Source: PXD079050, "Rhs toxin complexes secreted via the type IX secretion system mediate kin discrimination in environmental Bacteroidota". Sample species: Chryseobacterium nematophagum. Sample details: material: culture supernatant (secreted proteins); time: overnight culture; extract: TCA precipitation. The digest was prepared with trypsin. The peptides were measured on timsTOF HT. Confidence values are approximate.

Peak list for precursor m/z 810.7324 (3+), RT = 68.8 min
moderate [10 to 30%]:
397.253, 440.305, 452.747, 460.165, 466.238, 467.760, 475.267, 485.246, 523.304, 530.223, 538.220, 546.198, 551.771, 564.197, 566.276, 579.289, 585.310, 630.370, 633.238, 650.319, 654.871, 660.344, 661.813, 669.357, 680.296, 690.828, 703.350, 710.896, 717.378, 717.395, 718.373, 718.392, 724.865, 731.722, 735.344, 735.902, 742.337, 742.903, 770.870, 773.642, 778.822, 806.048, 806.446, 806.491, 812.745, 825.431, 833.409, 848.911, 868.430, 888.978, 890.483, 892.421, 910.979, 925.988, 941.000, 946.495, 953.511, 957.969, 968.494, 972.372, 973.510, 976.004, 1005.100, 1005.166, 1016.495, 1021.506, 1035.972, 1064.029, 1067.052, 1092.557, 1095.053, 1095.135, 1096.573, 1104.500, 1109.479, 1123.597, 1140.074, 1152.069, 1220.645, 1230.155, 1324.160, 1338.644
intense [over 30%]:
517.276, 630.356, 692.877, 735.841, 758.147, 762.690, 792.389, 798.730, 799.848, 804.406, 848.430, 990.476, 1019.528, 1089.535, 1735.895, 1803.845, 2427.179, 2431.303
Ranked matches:
1. MDFSTISSLTKEELMSIVNER (confidence 90%)
Mods: none; Molecular formula: C103H172N26O37S2; Theoretical neutral mass: 2429.1818 Da; Error: -2.6 ppm; Share of listed intensity explained: 16%; Protein's organism: Chryseobacterium nematophagum; Observed mass: 2429.175 Da
Fragment annotation: 517.276 [y4], 630.356 [y5], 661.813 [b12-H2O++], 717.395 [y6], 724.865 [y12++], 735.344 [b13++], 848.430 [y7], 848.911 [b15-NH3++], 892.421 [b16-NH3++], 1064.029 [b19++], 1092.557 [y19++], 1735.895 [y15]